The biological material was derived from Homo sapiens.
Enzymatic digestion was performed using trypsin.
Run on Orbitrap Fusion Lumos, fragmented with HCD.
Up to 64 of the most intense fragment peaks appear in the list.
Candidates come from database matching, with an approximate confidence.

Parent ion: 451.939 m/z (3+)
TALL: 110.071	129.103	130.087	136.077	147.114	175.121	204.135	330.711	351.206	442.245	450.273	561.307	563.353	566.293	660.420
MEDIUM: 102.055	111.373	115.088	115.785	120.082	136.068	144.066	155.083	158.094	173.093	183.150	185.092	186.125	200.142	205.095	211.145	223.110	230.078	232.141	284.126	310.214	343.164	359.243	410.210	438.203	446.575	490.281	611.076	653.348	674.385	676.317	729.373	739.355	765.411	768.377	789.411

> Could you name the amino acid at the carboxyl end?
Residue: lysine (K).

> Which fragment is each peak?
147.114: y1; 204.135: y2; 351.206: y3; 450.273: y4; 563.353: y5; 660.420: y6; 330.711: y6++; 129.103: b2++; 130.087: y1-NH3; 186.125: y2-H2O; 284.126: int(PGE); 310.214: int(PLV); 438.203: int(PGPGE); 102.055: imm E; 120.082: imm F

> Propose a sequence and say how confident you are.
1) KKPGPGEPLVFGK: secure, 99%

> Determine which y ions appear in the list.
y1, y2, y3, y4, y5 and y6.

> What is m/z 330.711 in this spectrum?
The m/z 330.711 peak is y6++, meaning the last 6 residues (PLVFGK), charge 2+.